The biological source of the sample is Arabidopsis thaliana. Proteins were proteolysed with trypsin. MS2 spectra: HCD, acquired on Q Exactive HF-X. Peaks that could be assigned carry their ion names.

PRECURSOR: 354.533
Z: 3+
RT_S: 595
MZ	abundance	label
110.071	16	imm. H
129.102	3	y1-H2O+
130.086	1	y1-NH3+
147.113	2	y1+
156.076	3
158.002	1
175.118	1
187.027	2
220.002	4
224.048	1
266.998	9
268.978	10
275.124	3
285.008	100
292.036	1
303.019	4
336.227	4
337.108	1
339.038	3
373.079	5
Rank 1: QTLLHAHNK
P(correct): 0.60
Next best: other - 0.40
Neutral mass: 1060.577 Da